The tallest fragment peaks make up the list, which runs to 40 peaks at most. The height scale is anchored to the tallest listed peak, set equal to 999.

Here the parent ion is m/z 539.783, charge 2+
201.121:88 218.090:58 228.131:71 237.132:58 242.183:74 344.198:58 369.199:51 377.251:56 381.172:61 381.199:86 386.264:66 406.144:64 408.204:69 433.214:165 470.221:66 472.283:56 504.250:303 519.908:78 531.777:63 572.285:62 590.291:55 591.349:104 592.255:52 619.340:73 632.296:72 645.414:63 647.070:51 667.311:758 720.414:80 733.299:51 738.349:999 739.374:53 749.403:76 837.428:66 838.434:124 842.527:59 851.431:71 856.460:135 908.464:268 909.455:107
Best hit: GLGLAYAGSNR
Posterior probability: 0.99
PTMs: none
Formula: C46H75N15O15
Calculated mass: 1077.5567 Da
Bonds covered: 5 of 10
Species: Homo sapiens
Specificity: one end was not made by the enzyme
Residues whose order the peaks leave open: G1-G3, G8-R11
Identified fragments:
201.121 88 n/a
218.090 58 n/a
228.131 71 b3
237.132 58 n/a
242.183 74 n/a
344.198 58 n/a
369.199 51 n/a
377.251 56 n/a
381.172 61 n/a
381.199 86 n/a
386.264 66 n/a
406.144 64 n/a
408.204 69 n/a
433.214 165 y4
470.221 66 n/a
472.283 56 n/a
504.250 303 y5
519.908 78 n/a
531.777 63 n/a
572.285 62 n/a
590.291 55 n/a
591.349 104 n/a
592.255 52 n/a
619.340 73 n/a
632.296 72 n/a
645.414 63 n/a
647.070 51 n/a
667.311 758 y6
720.414 80 n/a
733.299 51 n/a
738.349 999 y7
739.374 53 n/a
749.403 76 n/a
837.428 66 n/a
838.434 124 n/a
842.527 59 n/a
851.431 71 y8
856.460 135 n/a
908.464 268 n/a
909.455 107 n/a

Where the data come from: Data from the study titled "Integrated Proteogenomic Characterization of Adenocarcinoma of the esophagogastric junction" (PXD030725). In terms of species, the sample is from Homo sapiens. Conditions of this sample: material: esophagogastric junction tissue. The digest was prepared with trypsin. What were the spectra measured on? autoflex.